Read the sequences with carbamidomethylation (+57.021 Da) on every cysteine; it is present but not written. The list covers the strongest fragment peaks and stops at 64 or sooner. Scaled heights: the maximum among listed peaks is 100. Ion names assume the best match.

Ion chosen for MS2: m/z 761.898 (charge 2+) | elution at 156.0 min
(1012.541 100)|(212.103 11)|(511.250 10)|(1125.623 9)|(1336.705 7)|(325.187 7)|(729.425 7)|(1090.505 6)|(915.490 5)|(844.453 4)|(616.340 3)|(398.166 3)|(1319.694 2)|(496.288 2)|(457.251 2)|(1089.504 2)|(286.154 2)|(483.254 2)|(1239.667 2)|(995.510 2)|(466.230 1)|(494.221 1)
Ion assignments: y5 616.34, y6 729.43, y7 844.45, y8 915.49, y9 1012.54, y10 1125.62, y11 1239.67, b4 398.17, b5 511.25, y9-17 995.51, y12-17 1319.69, b5-17 494.22, b11-17 1090.51, a5 483.25, int PN 212.10, int PNL 325.19
Putative IDs:
1. ADPNLPADIAEQLR, 99%
Monoisotopic mass: 1521.7787 Da; Share of listed intensity explained: 92%; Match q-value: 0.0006; Measured neutral mass: 1521.781 Da; Peptide ends: one end was not made by the enzyme; Order not shown by the fragments: A1-P3, A10-R14

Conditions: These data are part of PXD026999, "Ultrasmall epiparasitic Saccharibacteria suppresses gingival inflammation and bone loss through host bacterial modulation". Biological source: Schaalia odontolytica. The digestion used trypsin. The instrument used was Orbitrap Fusion.